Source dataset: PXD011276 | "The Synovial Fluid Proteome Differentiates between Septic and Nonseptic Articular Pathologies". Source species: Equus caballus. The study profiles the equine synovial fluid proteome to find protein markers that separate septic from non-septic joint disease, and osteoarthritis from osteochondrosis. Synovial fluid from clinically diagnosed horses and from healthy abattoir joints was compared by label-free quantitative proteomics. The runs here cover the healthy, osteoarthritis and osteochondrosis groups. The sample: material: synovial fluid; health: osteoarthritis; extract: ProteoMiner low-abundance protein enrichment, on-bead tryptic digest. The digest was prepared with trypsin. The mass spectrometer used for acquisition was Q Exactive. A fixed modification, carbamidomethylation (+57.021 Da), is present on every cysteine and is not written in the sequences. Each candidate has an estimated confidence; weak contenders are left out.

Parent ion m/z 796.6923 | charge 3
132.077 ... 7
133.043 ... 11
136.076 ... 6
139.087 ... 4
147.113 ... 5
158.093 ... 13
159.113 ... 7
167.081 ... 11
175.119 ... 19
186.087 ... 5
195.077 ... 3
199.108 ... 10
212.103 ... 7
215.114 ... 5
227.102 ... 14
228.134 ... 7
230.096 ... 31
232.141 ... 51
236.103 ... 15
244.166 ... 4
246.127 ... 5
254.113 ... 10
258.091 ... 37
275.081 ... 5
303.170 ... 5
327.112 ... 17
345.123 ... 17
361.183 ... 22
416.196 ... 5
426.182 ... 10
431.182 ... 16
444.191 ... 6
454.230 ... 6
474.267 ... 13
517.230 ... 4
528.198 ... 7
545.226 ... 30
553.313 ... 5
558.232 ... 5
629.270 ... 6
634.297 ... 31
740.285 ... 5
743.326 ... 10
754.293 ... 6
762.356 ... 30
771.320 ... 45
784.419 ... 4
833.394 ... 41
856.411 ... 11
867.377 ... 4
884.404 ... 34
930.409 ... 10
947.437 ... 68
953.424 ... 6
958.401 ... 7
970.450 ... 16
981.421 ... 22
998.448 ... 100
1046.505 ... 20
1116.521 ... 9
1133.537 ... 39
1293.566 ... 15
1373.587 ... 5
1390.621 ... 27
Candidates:
- NCRNPELNPCSVNAQCIEGR (prob. 0.99)
PTMs: only the fixed ones | Chemical formula: C93H154N34O34S3 | Calculated monoisotopic mass: 2387.0529 Da | Mass error: +0.9 ppm | Protein's organism: Equus caballus | Measured neutral mass: 2387.055 Da | Residues the ladder does not order: N1-C2, P5-E6
Labelled peaks:
132.077 ... 7 = n/a
133.043 ... 11 = immonium C(cam)
136.076 ... 6 = n/a
139.087 ... 4 = n/a
147.113 ... 5 = n/a
158.093 ... 13 = y1-NH3
159.113 ... 7 = n/a
167.081 ... 11 = n/a
175.119 ... 19 = y1
186.087 ... 5 = int(NA)
195.077 ... 3 = n/a
199.108 ... 10 = int(PE-CO)
212.103 ... 7 = int(NP)
215.114 ... 5 = y2-NH3
227.102 ... 14 = int(PE)
228.134 ... 7 = int(LN)
230.096 ... 31 = int(PC-CO)
232.141 ... 51 = y2
236.103 ... 15 = n/a
244.166 ... 4 = n/a
246.127 ... 5 = n/a
254.113 ... 10 = n/a
258.091 ... 37 = int(PC)
275.081 ... 5 = b2
303.170 ... 5 = n/a
327.112 ... 17 = int(PCS-H2O)
345.123 ... 17 = int(PCS)
361.183 ... 22 = y3
416.196 ... 5 = n/a
426.182 ... 10 = n/a
431.182 ... 16 = b3
444.191 ... 6 = int(PCSV)
454.230 ... 6 = int(NPEL)
474.267 ... 13 = y4
517.230 ... 4 = a4
528.198 ... 7 = b4-NH3
545.226 ... 30 = b4
553.313 ... 5 = n/a
558.232 ... 5 = int(PCSVN)
629.270 ... 6 = int(PCSVNA)
634.297 ... 31 = y5
740.285 ... 5 = n/a
743.326 ... 10 = a6
754.293 ... 6 = b6-NH3
762.356 ... 30 = y6
771.320 ... 45 = b6
784.419 ... 4 = n/a
833.394 ... 41 = y7
856.411 ... 11 = a7
867.377 ... 4 = b7-NH3
884.404 ... 34 = b7
930.409 ... 10 = y8-NH3
947.437 ... 68 = y8
953.424 ... 6 = n/a
958.401 ... 7 = n/a
970.450 ... 16 = y17-H2O(2+)
981.421 ... 22 = b8-NH3
998.448 ... 100 = b8
1046.505 ... 20 = y9
1116.521 ... 9 = y10-NH3
1133.537 ... 39 = y10
1293.566 ... 15 = y11
1373.587 ... 5 = y12-NH3
1390.621 ... 27 = y12